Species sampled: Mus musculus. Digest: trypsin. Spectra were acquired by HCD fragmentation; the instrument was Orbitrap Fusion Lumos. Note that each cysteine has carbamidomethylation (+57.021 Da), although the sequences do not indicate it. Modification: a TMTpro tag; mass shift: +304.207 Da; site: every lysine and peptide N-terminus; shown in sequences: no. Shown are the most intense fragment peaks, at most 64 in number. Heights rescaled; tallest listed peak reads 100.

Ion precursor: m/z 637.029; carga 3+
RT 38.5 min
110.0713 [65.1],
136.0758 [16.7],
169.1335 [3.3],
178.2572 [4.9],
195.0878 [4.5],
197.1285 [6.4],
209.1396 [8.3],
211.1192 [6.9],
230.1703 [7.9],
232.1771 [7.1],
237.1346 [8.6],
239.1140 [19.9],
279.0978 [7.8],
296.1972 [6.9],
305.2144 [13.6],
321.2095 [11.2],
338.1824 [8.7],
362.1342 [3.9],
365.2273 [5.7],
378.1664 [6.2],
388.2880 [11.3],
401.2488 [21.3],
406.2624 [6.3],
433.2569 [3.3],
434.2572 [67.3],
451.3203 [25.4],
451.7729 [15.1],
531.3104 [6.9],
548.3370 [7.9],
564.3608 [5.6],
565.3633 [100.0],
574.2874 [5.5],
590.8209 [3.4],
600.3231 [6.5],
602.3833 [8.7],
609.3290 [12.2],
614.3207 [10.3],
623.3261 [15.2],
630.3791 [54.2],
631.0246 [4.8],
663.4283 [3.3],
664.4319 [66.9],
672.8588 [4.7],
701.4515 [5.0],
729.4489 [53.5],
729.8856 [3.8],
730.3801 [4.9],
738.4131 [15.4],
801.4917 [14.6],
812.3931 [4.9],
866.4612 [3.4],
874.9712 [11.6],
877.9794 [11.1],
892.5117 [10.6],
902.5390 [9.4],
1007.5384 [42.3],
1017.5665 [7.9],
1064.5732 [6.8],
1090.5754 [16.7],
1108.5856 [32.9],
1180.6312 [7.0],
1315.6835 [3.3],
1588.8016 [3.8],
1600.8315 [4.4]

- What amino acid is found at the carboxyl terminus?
  Lysine (K)

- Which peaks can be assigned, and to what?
  451.32 y1 +K, 565.36 y2 +N, 664.43 y3 +V, 801.49 y4 +H, 401.25 y4 2+, 902.54 y5 +T, 451.77 y5 2+, 1017.57 y6 +D, 1180.63 y7 +Y, 590.82 y7 2+, 738.41 y10 2+ +PVV, 434.26 b1 +E, 531.31 b2 +P, 630.38 b3 +V, 729.45 b4 +V, 892.51 b5 +Y, 1007.54 b6 +D, 1108.59 b7 +T, 623.33 b8 2+ +H, 672.86 b9 2+ +V, 729.89 b10 2+ +N, 548.34 y2-NH3, 1090.58 b7-H2O, 614.32 b8-H2O 2+, 406.26 a1, 602.38 a3, 701.45 a4, 631.02 precursor-H2O 3+, 169.13 internal-PV-CO, 197.13 internal-PV, 209.14 internal-HV-CO, 211.12 internal-TH-CO, 237.13 internal-HV, 239.11 internal-TH, 279.10 internal-YD, 296.20 internal-PVV, 338.18 internal-THV, 378.17 internal-VYD, 574.29 internal-PVVYD, 110.07 H immonium, 136.08 Y immonium, 305.21 tag ion

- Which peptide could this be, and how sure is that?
  EPVVYDTHVNK 99%